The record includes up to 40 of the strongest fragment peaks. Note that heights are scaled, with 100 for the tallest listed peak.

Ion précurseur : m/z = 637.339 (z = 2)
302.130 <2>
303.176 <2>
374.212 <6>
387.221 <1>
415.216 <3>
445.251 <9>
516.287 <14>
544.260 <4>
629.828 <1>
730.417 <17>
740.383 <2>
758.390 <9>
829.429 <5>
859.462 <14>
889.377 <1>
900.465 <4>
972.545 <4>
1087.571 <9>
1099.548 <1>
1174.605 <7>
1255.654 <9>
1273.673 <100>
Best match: VSDLEK(hib)AAAQR (90%)
Elemental formula: C53H92N16O20
Protein match: Spectrin alpha chain, non-erythrocytic 1 (Sptan1, P16546)
Location: 1958-1968
Protein's organism: Mus musculus
Observed mass: 1272.663 Da
Order not shown by the fragments: none
Marked peaks: [(303.18, "y2"), (374.21, "y3"), (445.25, "y4"), (516.29, "y5"), (730.42, "y6"), (859.46, "y7"), (972.55, "y8"), (1087.57, "y9"), (1174.61, "y10"), (302.13, "b3"), (415.22, "b4"), (544.26, "b5"), (758.39, "b6"), (829.43, "b7"), (900.47, "b8"), (1099.55, "b10"), (740.38, "b6-H2O"), (387.22, "a4"), (1273.67, "prec")]

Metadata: Organism of origin: Mus musculus. Conditions of this sample: material: kidney. The digest was prepared with trypsin. Measured on timsTOF Pro. Multiply charged fragments may be listed at their singly charged m/z, since the data were charge-deconvoluted.